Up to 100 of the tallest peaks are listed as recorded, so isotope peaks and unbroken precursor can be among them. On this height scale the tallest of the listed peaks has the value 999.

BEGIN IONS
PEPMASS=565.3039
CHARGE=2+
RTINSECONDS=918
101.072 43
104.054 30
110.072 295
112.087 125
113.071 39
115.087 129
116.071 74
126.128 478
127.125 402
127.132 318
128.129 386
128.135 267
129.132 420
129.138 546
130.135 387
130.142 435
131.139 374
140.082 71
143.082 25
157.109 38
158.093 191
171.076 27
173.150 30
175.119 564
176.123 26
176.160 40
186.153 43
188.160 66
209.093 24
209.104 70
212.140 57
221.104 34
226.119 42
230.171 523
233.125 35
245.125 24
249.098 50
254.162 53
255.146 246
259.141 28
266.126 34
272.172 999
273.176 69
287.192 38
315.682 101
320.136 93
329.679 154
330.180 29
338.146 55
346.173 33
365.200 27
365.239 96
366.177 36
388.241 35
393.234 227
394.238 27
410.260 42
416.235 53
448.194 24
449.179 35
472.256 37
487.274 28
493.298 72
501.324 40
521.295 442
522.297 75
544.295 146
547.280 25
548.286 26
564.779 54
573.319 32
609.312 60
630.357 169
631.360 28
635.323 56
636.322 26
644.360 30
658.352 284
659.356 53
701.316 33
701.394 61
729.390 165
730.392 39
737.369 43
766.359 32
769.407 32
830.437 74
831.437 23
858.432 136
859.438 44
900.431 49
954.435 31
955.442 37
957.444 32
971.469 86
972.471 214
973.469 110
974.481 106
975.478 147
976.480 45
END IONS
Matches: {"(tmt)-YQHAEPR": "99%"}
Chemical formula: C47[13C]4H77N14[15N]O14 | Calculated monoisotopic mass: 1128.5879 Da | Precursor mass error: +4.7 ppm | Share of listed intensity explained: 77% | Cleavages seen: 6 of 6 | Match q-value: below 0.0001 | Precursor neutral mass: 1128.593 Da
Fragment annotation: y2 (272.172) | y1 (175.119) | reporter ion (129.138) | intact tag (230.171) | reporter ion (126.128) | b2 (521.295) | reporter ion (130.142) | reporter ion (129.132) | reporter ion (127.125) | reporter ion (130.135) | reporter ion (128.129) | reporter ion (131.139) | reporter ion (127.132) | H immonium (110.072) | b3 (658.352) | reporter ion (128.135) | y2-NH3 (255.146) | b1 (393.234) | y1-NH3 (158.093) | a3 (630.357) | b4 (729.390) | b5 (858.432) | R-NH3 immonium (112.087) | a1 (365.239) | int. HAE-H2O (320.136) | b2 iso1 (522.297) | a5 (830.437) | a2 (493.298) | int. HA (209.104) | y2 iso1 (273.176) | a4 (701.394) | y5 (609.312) | int. HAE (338.146) | b3 iso1 (659.356) | y2-H2O (254.162) | b5 iso1 (859.438) | y6 (737.369) | Q immonium (101.072) | b4 iso1 (730.392) | y1-H2O (157.109) | y4 (472.256) | int. QH (266.126) | a3 iso1 (631.360) | b4++ (365.200) | b1 iso1 (394.238) | y1 iso1 (176.123) | a5 iso1 (831.437)

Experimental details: The sample analysed here came from Mus musculus. Recorded for this sample: material: skeletal muscle. Digested with trypsin. Mass spectrometer used: Q Exactive HF.